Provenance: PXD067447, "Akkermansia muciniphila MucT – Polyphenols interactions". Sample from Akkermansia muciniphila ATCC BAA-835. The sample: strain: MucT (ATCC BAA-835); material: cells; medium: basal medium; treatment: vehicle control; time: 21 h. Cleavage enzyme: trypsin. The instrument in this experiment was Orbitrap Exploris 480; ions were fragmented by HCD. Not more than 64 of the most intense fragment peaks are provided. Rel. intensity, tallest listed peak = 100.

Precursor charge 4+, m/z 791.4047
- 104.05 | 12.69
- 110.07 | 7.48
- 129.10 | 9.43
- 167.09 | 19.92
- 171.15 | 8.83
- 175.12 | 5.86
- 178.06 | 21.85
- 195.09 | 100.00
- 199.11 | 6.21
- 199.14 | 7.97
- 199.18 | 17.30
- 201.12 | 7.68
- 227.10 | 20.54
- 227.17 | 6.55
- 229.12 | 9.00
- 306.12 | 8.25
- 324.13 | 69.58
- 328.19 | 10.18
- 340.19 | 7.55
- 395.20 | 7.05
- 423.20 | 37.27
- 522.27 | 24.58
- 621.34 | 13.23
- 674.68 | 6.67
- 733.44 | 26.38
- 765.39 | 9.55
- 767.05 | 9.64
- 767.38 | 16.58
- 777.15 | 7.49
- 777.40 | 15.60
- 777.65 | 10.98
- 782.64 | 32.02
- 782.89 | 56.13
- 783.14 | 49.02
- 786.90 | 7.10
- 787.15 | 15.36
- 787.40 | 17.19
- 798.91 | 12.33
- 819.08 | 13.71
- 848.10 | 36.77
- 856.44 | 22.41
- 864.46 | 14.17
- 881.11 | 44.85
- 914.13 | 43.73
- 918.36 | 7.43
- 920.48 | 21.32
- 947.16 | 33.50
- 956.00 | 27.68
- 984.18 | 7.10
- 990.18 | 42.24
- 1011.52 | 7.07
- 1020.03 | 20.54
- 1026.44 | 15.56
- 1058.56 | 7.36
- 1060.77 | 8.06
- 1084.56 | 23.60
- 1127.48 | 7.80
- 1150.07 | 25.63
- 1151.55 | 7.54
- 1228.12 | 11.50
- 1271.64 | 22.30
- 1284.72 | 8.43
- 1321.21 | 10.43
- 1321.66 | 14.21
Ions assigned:
175.12 → y1 +R
733.44 → y6
798.91 → y13²⁺
856.44 → y14²⁺ +D
920.48 → y15²⁺ +K
956.00 → y16²⁺ +A
1020.03 → y17²⁺ +Q
1084.56 → y18²⁺ +E
1150.07 → y19²⁺ +M
767.05 → y19³⁺
1228.12 → y21²⁺ +GV
819.08 → y21³⁺
1271.64 → y22²⁺ +S
848.10 → y22³⁺
881.11 → y23³⁺ +V
914.13 → y24³⁺ +V
947.16 → y25³⁺ +V
990.18 → y26³⁺ +E
777.15 → y27⁴⁺ +H
195.09 → b2 +GH
324.13 → b3 +E
423.20 → b4 +V
522.27 → b5 +V
621.34 → b6 +V
765.39 → b8 +SG
864.46 → b9 +V
1011.52 → y17-NH3²⁺
306.12 → b3-H2O
167.09 → a2
395.20 → a4
786.90 → prec-H2O⁴⁺
787.15 → prec-NH3⁴⁺
171.15 → internal-VV-CO
199.14 → internal-VV
201.12 → internal-EV-CO
229.12 → internal-EV
328.19 → internal-EVV
104.05 → M immonium
110.07 → H immonium
767.38 → y19³⁺+i
777.40 → y27⁴⁺+i
777.65 → y27⁴⁺+2i
787.40 → prec-NH3⁴⁺+i
Call: GHEVVVSGVMEQAKDNYAMLRDPVKSFR [confident]
Elemental formula: C137H220N40O42S2 | Calculated monoisotopic mass: 3161.5750 Da | Precursor mass error: +4.6 ppm | Bond coverage: 17 of 27 | Protein's organism: Akkermansia muciniphila | Residues the ladder does not order: N16-D22, P23-F27